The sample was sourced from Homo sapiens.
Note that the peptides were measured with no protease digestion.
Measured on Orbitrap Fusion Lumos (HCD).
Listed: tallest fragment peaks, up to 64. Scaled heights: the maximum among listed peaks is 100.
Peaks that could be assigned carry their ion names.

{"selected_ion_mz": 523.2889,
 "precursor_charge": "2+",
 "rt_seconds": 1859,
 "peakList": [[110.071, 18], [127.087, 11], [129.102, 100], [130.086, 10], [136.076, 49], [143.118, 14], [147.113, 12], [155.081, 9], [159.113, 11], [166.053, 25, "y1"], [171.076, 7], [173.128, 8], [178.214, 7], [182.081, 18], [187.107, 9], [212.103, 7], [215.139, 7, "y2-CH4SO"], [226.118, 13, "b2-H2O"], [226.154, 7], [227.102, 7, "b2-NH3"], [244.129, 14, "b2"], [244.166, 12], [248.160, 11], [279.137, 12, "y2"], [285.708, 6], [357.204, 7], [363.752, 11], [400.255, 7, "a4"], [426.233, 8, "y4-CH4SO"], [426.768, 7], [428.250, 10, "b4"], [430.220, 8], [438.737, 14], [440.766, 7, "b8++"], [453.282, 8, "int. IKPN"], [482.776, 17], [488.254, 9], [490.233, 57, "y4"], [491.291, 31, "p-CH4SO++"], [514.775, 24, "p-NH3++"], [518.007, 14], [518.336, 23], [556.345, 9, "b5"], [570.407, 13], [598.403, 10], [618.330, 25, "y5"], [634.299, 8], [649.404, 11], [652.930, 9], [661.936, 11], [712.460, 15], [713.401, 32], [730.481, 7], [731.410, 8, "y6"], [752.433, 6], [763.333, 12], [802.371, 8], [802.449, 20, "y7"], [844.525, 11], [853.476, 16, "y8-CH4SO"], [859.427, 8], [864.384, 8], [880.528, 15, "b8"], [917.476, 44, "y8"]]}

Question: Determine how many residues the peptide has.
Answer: Residue count: 9.

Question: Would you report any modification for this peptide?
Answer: Yes, list oxidation on M9.

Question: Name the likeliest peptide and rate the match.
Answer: KDAIKPNLM(+15.99) [0.99]

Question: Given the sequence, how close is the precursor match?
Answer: By calculation the m/z is 523.2892, which means an error of -0.5 ppm.

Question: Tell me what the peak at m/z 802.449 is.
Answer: The peak at m/z 802.449 is y7: the last 7 residues (AIKPNLM), charge 1+.